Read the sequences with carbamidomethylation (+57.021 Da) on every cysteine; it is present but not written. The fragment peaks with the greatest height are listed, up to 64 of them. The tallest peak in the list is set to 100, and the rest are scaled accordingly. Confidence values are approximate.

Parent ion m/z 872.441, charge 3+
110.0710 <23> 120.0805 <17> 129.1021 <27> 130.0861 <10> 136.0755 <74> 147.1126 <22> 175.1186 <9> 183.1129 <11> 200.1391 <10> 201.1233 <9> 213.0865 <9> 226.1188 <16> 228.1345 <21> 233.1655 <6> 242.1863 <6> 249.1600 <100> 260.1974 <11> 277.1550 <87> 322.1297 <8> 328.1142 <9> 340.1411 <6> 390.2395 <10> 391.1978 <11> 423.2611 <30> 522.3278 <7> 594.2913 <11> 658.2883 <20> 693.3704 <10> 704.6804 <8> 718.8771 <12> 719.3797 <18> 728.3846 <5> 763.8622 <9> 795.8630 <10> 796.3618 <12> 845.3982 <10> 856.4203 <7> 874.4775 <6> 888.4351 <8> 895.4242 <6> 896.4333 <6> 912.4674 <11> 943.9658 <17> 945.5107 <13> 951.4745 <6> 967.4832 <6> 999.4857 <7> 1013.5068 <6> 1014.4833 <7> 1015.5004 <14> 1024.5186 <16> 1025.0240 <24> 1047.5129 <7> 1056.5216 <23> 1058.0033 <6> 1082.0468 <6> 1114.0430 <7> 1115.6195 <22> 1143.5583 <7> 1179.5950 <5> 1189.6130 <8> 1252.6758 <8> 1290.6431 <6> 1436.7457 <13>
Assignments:
147.1126	y1
260.1974	y2
423.2611	y3
522.3278	y4
874.4775	y7
945.5107	y8
1115.6195	y10
1252.6758	y11
943.9658	y16(2+)
1056.5216	y18(2+)
277.1550	b2
390.2395	b3
129.1021	y1-H2O
130.0861	y1-NH3
242.1863	y2-H2O
1436.7457	y12-H2O
718.8771	y12-H2O(2+)
999.4857	y17-NH3(2+)
1024.5186	y18-CH4SO(2+)
1143.5583	b10-H2O
249.1600	a2
200.1391	internal LN-CO
226.1188	internal PQ
228.1345	internal LN
340.1411	internal W[Oxidation]H
391.1978	internal YLN
658.2883	internal PQGM[Oxidation]LD
110.0710	immonium H
136.0755	immonium Y
719.3797	y12-H2O(2+) M+1
1025.0240	y18-CH4SO(2+) M+1
Candidate: IYLNPQGM[Oxidation]LDW[Oxidation]HGLASQHVYLK
Chance of being right: 70%
Runners-up: something else (confidence 30%)
Neutral mass: 2614.301 Da

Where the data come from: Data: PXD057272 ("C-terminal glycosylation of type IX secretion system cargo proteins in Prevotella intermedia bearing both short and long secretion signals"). Sample from Prevotella intermedia ATCC 25611 = DSM 20706. Sample conditions: strain: ATCC 25611; medium: brain-heart infusion and tryptic soy broth with hemin, vitamin K and cysteine; time: 24 h growth. The digesting enzyme was trypsin. Measured on Orbitrap Fusion Lumos.